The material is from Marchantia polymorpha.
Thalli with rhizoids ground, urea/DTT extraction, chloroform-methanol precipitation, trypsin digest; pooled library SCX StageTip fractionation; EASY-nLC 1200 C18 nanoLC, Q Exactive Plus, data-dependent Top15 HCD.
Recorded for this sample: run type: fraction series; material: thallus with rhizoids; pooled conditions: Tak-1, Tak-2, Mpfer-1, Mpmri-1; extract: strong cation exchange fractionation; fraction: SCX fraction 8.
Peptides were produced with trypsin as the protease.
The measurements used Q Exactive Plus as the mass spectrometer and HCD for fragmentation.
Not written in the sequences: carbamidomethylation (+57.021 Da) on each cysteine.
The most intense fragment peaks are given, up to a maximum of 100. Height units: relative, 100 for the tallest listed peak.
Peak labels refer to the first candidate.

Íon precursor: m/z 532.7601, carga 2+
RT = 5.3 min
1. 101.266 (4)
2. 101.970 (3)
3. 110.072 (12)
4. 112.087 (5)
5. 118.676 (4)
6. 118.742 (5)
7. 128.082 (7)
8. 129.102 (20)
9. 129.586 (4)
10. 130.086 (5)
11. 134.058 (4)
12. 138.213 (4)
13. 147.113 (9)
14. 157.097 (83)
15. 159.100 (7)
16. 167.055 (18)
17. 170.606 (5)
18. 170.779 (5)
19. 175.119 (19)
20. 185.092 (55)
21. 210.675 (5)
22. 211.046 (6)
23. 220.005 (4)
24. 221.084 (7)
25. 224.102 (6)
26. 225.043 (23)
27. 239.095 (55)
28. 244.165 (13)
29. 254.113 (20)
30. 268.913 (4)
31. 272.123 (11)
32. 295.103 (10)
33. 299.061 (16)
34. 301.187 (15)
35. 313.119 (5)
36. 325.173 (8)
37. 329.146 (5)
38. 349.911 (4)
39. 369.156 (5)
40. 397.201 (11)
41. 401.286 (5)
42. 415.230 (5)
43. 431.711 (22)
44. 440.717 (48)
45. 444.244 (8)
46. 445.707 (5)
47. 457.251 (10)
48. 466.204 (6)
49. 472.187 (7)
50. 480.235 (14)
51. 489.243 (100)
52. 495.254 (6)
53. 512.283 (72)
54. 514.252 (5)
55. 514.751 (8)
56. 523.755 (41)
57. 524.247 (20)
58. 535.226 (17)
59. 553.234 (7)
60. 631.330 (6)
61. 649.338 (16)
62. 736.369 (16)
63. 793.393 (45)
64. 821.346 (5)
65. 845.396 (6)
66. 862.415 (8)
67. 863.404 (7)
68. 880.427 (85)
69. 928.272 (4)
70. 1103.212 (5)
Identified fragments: 489.24 y10²⁺, 880.43 y9, 157.10 a2, 512.28 y5, 185.09 b2, 440.72 y9²⁺, 793.39 y8, 523.76 precursor-H2O²⁺, 431.71 y9-H2O²⁺, 524.25 precursor-NH3²⁺, 254.11 b3-H2O, 129.10 y1-H2O, 535.23 b6-H2O, 649.34 y6, 736.37 y7, 301.19 y3, 480.24 y10-H2O²⁺, 244.17 y2, 110.07 imm(H), 272.12 b3, 397.20 y8²⁺, 147.11 y1, 862.42 y9-H2O, 325.17 y6²⁺, 553.23 b6, 863.40 y9-NH3, 466.20 internal PSGSH, 495.25 y5-NH3, 130.09 y1-NH3, 329.15 b4, 415.23 y4, 821.35 b9
Peptide matches:
1. SPSGSHPNGPK (confidence 99%)
Modified residues: none | Intensity explained: 72% | Backbone bonds with an ion: 10 of 10 | Measured neutral mass: 1063.506 Da